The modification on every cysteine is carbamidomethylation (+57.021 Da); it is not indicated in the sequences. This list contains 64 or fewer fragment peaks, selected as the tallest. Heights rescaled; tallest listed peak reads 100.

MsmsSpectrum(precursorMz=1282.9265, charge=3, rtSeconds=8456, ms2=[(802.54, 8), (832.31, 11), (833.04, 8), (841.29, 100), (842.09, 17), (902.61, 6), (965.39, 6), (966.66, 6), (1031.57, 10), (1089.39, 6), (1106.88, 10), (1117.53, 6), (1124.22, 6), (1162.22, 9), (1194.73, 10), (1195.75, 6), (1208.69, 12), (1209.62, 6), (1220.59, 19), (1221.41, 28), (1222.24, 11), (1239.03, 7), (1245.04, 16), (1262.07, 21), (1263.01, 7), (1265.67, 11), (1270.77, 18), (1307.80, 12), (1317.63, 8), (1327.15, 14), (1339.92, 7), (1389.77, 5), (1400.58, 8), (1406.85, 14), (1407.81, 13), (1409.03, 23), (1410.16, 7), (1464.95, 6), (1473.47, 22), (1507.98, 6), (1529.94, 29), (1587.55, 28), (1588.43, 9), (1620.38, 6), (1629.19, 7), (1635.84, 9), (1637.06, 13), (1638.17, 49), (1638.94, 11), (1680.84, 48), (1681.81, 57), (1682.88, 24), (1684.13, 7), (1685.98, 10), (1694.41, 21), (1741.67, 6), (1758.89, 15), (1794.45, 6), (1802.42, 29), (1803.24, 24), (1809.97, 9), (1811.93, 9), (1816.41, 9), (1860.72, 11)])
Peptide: DKSELTDIEYIVTQEN[+0.9840]GTEPPFMNEYWNHFAK
Posterior probability: 55%
Alternative assignments: DKSELTDIEYIVTQENGTEPPFMN[+0.9840]EYWNHFAK 15%
The doubt is over which residue is modified.
Observed mass: 3845.758 Da
What each peak is, taking the likeliest candidate: y6 at 802.54 | y7 at 965.39 | y9 at 1208.69 | y10 at 1339.92 | y13 at 1680.84 | y13^2 at 841.29 | y14 at 1809.97 | y18^2 at 1106.88 | y20^2 at 1221.41 | y21^2 at 1270.77 | y22^2 at 1327.15 | y23^2 at 1409.03 | y24^2 at 1473.47 | y25^2 at 1529.94 | y26^2 at 1587.55 | y27^2 at 1638.17 | y28^2 at 1694.41 | y29^2 at 1758.89 | y30^2 at 1802.42 | y31^3 at 1245.04 | b8 at 902.61 | b9 at 1031.57 | b10 at 1194.73 | b11 at 1307.80 | b12 at 1406.85 | b13 at 1507.98 | b14 at 1635.84 | b12-NH3 at 1389.77 | b10 isotope at 1195.75 | y9 isotope at 1209.62 | b12 isotope at 1407.81 | y13 isotope at 1681.81

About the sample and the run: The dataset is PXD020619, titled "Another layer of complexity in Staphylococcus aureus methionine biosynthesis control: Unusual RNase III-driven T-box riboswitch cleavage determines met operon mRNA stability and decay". Organism(s): Staphylococcus aureus subsp. aureus str. Newman. The sample: strain: Newman; material: cells; medium: chemically defined medium without methionine; treatment: methionine addition after methionine deprivation; dose: 10 mM methionine; time: 240 min after methionine addition; method: Orbitrap Elite, label-free. Protease used: trypsin. The peptide ions were fragmented by CID. Fragment tolerance: 0.5 m/z.